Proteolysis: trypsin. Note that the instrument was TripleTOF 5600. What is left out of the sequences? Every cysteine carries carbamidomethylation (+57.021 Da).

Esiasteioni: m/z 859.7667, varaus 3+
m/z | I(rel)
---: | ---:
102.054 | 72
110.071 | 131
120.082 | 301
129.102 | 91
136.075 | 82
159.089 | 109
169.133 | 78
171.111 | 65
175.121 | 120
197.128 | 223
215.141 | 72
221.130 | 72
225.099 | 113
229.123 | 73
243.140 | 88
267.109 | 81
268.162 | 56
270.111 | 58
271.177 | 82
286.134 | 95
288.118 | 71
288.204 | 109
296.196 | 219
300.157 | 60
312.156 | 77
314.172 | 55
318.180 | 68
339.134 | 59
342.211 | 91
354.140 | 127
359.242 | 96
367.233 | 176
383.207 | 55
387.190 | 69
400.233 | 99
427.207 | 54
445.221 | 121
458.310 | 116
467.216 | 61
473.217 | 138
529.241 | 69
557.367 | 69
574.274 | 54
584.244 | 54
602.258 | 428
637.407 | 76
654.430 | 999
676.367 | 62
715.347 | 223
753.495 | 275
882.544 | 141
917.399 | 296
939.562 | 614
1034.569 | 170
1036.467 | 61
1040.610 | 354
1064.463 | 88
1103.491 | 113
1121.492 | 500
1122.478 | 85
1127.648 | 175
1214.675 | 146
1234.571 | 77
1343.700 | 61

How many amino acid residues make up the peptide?
24 residues long.

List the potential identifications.
TFSHELSDFGLESSTGEVPVVAIR
Conf.: 0.99

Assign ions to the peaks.
m/z 102.054: immonium E
m/z 110.071: immonium H
m/z 120.082: immonium F
m/z 169.133: int VP-CO
m/z 175.121: y(1)
m/z 197.128: int VP
m/z 221.130: a(2)
m/z 225.099: int SH
m/z 267.109: int HE
m/z 270.111: int TGE-H2O
m/z 271.177: y(2)-NH3
m/z 288.118: int TGE
m/z 288.204: y(2)
m/z 296.196: int VPV
m/z 300.157: int GLE
m/z 318.180: int FGL
m/z 342.211: y(3)-NH3
m/z 354.140: int SHE
m/z 359.242: y(3)
m/z 367.233: int PVVA
m/z 387.190: int GLES
m/z 445.221: a(4)
m/z 458.310: y(4)
m/z 473.217: b(4)
m/z 557.367: y(5)
m/z 584.244: b(5)-H2O
m/z 602.258: b(5)
m/z 637.407: y(6)-NH3
m/z 654.430: y(6)
m/z 715.347: b(6)
m/z 753.495: y(7)
m/z 882.544: y(8)
m/z 917.399: b(8)
m/z 939.562: y(9)
m/z 1040.610: y(10)
m/z 1064.463: b(9)
m/z 1103.491: b(10)-H2O
m/z 1121.492: b(10)
m/z 1127.648: y(11)
m/z 1214.675: y(12)
m/z 1234.571: b(11)
m/z 1343.700: y(13)

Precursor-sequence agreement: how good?
With a calculated m/z of 859.7659, the error comes to +0.9 ppm.

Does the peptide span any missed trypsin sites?
The peptide contains none.

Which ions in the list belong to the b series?
b4, b5, b6, b8, b9, b10 and b11.

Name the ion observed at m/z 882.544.
The ion observed at m/z 882.544 is y(8). It represents the last 8 residues (EVPVVAIR), charge 1+.